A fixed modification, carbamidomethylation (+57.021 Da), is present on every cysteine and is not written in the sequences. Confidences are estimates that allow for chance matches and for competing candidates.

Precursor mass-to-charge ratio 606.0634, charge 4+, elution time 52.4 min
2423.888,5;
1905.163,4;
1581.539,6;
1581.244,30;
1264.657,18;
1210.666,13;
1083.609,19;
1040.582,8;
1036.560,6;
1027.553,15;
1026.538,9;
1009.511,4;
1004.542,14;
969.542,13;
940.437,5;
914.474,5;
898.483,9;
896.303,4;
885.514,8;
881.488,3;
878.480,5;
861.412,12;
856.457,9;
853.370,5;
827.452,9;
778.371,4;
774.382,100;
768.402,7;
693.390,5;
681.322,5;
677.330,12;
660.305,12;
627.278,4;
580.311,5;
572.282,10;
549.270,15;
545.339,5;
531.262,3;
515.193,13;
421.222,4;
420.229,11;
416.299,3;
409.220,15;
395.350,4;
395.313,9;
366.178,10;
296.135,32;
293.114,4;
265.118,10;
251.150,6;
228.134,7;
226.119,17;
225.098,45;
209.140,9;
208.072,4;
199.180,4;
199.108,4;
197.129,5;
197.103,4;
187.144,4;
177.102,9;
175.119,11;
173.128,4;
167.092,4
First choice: SHALYLTIHLDPQASPQECLK (99%)
Modifications: only the fixed ones; Error: +3.6 ppm; Bond coverage: 10 of 20; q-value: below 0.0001; Precursor neutral mass: 2420.224 Da
Ions assigned:
a2: 197.103
b2: 225.098
internal PQ: 226.119
internal IH: 251.150
b3: 296.135
internal HLD: 366.178
b4: 409.220
y3: 420.229
internal PQEC: 515.193
y4-H2O: 531.262
y4: 549.270
b5: 572.282
y5-NH3: 660.305
y5: 677.330
b7-H2O: 768.402
y6: 774.382
y7: 861.412
b8-H2O: 881.488
b9: 1036.560

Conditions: Sample source (organism): Schistosoma mansoni. Conditions of this sample: material: esophageal fragment; time: adult, 45 days after mouse infection. Proteins were cut into peptides with trypsin.